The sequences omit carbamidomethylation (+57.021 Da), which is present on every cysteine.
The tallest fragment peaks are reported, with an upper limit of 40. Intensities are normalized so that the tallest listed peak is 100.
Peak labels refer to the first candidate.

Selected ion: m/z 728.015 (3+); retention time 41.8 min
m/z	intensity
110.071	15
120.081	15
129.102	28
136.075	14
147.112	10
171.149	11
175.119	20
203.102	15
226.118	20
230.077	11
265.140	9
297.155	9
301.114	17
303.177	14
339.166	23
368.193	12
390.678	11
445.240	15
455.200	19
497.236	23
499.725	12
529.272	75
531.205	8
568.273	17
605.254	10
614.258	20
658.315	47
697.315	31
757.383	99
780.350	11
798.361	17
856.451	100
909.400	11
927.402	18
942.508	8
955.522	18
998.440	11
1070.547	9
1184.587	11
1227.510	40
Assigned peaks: 175.119 y1, 226.118 b2, 230.077 ND internal, 265.140 y4²⁺, 297.155 b3, 301.114 AND internal, 303.177 y2, 368.193 b4, 497.236 b5, 529.272 y4, 568.273 b6, 658.315 y5, 697.315 b7, 757.383 y6, 780.350 b8-H2O, 798.361 b8, 856.451 y7, 909.400 b9-H2O, 927.402 b9, 955.522 y8, 998.440 b10, 1070.547 y9, 1184.587 y10, 1227.510 b12
Rank 1: PQAAEAETEANDVVVEPEQR
Reliability: confident
PTMs: none | Chemical formula: C90H144N26O37 | Calculated monoisotopic mass: 2181.0186 Da | Cleavages seen: 17 of 19 | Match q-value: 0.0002 | Observed mass: 2181.023 Da | Residues the ladder does not order: P1-Q2, P17-E18

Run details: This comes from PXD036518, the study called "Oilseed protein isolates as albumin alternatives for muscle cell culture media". Digestion was done with trypsin. Instrument and fragmentation method: Orbitrap Exploris 480, HCD.